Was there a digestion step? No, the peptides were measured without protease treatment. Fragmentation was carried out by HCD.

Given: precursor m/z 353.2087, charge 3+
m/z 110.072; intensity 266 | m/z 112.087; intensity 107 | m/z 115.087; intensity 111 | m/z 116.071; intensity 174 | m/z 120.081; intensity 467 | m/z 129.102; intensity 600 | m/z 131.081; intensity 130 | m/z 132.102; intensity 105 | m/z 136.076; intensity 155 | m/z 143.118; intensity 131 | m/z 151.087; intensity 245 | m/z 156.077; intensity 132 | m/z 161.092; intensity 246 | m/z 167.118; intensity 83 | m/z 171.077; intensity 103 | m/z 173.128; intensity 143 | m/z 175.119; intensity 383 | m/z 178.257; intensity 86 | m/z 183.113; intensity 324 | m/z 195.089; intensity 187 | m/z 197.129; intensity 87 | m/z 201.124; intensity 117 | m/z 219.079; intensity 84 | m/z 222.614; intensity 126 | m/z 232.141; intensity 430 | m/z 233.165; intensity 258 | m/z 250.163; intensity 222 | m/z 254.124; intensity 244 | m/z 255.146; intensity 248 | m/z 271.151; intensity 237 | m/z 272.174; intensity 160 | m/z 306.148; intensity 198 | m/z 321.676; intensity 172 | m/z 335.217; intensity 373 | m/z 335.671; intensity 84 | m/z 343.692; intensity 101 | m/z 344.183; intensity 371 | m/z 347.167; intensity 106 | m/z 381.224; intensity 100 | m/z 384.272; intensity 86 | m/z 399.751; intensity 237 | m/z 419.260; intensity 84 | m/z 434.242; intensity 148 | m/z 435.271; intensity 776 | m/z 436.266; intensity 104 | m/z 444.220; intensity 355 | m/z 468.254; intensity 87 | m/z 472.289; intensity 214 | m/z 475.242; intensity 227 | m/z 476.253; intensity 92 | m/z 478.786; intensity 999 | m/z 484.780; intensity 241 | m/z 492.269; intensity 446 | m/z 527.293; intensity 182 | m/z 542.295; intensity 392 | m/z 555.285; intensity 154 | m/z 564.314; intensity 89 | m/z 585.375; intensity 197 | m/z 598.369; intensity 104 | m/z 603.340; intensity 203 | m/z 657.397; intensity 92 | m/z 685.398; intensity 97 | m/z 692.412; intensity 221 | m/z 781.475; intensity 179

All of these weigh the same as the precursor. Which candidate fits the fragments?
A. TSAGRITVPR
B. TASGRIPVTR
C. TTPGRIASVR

The peptide is TSAGRITVPR (A). b and y ion matches: 7 for A, 5 for B and 2 for C.

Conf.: 0.99
Annotation: 112.087 -> imm R-17, 161.092 -> a2, 171.077 -> b2-18, 175.119 -> y1, 255.146 -> y2-17, 272.174 -> y2, 399.751 -> y7(2+), 435.271 -> y8(2+), 472.289 -> y4, 478.786 -> y9(2+), 585.375 -> y5, 781.475 -> y7-17